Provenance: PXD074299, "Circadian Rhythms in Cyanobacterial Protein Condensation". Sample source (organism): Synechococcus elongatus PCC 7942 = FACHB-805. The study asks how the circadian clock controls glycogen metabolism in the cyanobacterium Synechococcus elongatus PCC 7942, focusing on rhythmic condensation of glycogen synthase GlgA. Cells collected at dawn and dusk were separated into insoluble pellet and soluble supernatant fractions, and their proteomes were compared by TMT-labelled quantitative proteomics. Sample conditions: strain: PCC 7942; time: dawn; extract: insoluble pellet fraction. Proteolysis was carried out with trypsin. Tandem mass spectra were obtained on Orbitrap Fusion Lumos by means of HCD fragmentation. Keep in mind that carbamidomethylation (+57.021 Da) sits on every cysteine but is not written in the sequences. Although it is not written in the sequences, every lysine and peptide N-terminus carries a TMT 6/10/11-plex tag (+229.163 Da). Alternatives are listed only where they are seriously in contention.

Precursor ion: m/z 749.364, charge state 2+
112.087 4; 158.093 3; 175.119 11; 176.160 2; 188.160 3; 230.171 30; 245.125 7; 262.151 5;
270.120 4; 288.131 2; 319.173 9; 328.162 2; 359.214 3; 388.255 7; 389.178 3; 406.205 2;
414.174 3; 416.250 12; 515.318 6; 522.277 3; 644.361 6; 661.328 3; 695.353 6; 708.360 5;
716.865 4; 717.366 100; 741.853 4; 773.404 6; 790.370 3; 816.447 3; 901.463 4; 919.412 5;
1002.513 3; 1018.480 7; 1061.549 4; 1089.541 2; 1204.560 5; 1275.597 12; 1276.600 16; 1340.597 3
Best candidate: WVEEQTSM[Oxidation]SR (99%)
Calculated monoisotopic mass: 1496.7132 Da
Matched intensity: 71%
Bonds covered: 9 of 9
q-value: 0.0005
Precursor neutral mass: 1496.713 Da
Order not shown by the fragments: none
Peak assignments:
- 112.087: immonium R-NH3
- 158.093: y1-NH3+
- 175.119: y1+
- 230.171: tag ion
- 245.125: y2-NH3+
- 262.151: y2+
- 388.255: a1+
- 416.250: b1+
- 515.318: b2+
- 644.361: b3+
- 661.328: y6-CH4SO+
- 717.366: prec-CH4SO++
- 773.404: b4+
- 790.370: y7-CH4SO+
- 901.463: b5+
- 919.412: y8-CH4SO+
- 1002.513: b6+
- 1018.480: y9-CH4SO+
- 1061.549: a7+
- 1089.541: b7+